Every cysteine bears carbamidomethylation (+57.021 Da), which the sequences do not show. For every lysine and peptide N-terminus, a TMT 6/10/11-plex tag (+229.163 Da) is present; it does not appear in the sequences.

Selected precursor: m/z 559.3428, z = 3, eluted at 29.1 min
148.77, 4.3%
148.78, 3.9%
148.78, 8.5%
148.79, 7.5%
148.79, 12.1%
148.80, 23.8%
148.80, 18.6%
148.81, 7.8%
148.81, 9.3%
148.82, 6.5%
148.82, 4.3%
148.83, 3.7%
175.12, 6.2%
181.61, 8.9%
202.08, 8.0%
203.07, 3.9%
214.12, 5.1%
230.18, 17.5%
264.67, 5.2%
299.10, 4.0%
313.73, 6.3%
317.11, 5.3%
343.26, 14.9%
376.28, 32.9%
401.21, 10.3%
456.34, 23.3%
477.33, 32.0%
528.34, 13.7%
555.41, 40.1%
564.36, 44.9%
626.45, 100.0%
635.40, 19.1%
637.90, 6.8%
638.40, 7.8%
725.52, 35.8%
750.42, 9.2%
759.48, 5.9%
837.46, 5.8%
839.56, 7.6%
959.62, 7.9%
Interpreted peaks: 376.28 is y1; 477.33 is y2; 564.36 is y3; 635.40 is y4; 750.42 is y5; 837.46 is y6; 343.26 is b1; 456.34 is b2; 555.41 is b3; 626.45 is b4; 725.52 is b5; 839.56 is b6
Candidates: {"LIVAVNSDASTK": "99%"}
Calculated mass: 1674.9922 Da; Mass error: +8.6 ppm; Bond coverage: 11 of 11; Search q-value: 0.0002; Protein: Bifunctional protein HldE (hldE, Q7AAQ7); Measured neutral mass: 1675.007 Da; Order taken from the database: none

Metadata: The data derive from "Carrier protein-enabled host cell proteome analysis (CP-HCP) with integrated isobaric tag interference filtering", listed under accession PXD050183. Taxon: Escherichia coli. The sample: strain: DH5-alpha; material: cell lysate digest; medium: LB broth. The digesting enzyme was trypsin. Acquisition: HCD on Orbitrap Fusion.